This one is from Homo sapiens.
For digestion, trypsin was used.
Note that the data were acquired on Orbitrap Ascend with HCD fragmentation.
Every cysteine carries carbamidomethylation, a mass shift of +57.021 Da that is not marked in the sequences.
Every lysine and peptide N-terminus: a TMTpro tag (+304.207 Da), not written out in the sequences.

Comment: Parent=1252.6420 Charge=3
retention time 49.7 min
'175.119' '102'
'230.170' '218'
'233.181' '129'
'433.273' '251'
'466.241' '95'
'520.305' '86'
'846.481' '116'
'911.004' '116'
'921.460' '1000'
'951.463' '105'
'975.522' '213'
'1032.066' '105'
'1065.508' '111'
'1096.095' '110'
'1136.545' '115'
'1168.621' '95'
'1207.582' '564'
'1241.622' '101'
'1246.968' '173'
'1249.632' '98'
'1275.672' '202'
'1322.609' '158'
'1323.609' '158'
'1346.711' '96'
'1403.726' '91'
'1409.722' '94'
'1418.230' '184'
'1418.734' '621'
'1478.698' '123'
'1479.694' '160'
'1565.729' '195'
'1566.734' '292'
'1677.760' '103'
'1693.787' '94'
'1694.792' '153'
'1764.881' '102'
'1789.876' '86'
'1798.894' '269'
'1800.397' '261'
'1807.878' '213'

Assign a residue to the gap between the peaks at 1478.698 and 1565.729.
The gap is 87.031, which matches serine (S), residue mass 87.032.

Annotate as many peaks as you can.
y1 = 175.119 | y3 = 466.241 | y8 = 951.463 | y9 = 1065.508 | y10 = 1136.545 | y11 = 1207.582 | y12 = 1322.609 | y14 = 1478.698 | y15 = 1565.729 | y16 = 1693.787 | y23^2 = 1418.230 | b1 = 433.273 | b2 = 520.305 | b6 = 921.460 | b10^2 = 846.481 | b11^2 = 911.004 | b12^2 = 975.522 | b13^2 = 1032.066 | b14^2 = 1096.095 | y23-NH3^2 = 1409.722 | parent-NH3^3 = 1246.968 | y12 isotope = 1323.609 | y14 isotope = 1479.694 | y15 isotope = 1566.734 | y16 isotope = 1694.792

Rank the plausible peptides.
QSGQTDPLQKEELQSGVDAANSAAQQYQR
Reliability: near certain, 99%

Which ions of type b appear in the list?
b1, b2, b6, b10, b11, b12, b13 and b14.

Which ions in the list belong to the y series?
y1, y3, y8, y9, y10, y11, y12, y14, y15, y16 and y23.

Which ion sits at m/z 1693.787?
The peak at m/z 1693.787 is assigned to y16, which represents the last 16 residues (QSGVDAANSAAQQYQR), charge 1+.

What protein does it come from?
Ras GTPase-activating-like protein IQGAP1 (IQGAP1, P46940), residues 359 to 387.